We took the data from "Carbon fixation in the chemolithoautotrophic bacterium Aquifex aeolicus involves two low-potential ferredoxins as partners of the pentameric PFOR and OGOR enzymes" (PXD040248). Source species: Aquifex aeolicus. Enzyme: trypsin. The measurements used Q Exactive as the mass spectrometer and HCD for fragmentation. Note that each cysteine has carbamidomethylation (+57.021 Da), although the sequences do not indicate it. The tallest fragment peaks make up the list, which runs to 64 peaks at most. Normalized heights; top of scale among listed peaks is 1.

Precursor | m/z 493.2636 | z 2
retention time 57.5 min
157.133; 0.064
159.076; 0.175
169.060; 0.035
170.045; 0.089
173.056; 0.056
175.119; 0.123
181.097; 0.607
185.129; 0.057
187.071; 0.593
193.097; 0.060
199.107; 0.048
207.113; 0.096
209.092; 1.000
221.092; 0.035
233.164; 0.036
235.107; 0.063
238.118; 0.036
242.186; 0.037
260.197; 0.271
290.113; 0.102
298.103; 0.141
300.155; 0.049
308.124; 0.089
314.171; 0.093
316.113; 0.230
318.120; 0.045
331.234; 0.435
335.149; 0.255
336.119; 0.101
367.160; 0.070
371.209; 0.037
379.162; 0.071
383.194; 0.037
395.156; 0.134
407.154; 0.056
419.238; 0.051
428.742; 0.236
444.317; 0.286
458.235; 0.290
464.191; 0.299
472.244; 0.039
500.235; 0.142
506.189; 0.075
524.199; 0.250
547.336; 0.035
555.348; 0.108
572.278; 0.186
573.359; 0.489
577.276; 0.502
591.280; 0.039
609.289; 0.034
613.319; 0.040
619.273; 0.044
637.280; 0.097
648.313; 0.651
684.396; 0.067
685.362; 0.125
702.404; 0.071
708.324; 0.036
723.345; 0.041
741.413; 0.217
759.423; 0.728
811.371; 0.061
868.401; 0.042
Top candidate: EPGEEIAIK, 0.99
Mods: none | Elemental formula: C43H72N10O16 | Theoretical neutral mass: 984.5128 Da | Precursor error: -0.1 ppm | Intensity explained: 55% | Backbone bonds with an ion: 7 of 8 | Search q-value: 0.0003 | Organism: Aquifex aeolicus | Observed mass: 984.513 Da | Termini: one end was not made by the enzyme | Order not fixed by the main ion series: I8-K9
Identified fragments:
157.13  internal IA-CO
159.08  internal GE-CO
169.06  internal GE-H2O
185.13  internal IA
187.07  internal GE
199.11  a_2
209.09  b_2-H2O
242.19  y_2-H2O
260.20  y_2
298.10  internal GEE-H2O
314.17  internal EIA
316.11  internal GEE
331.23  y_3
371.21  y_7-H2O^2
395.16  b_4-H2O
428.74  y_8^2
444.32  y_4
524.20  b_5-H2O
555.35  y_5-H2O
573.36  y_5
637.28  b_6-H2O
684.40  y_6-H2O
702.40  y_6
708.32  b_7-H2O
741.41  y_7-H2O
759.42  y_7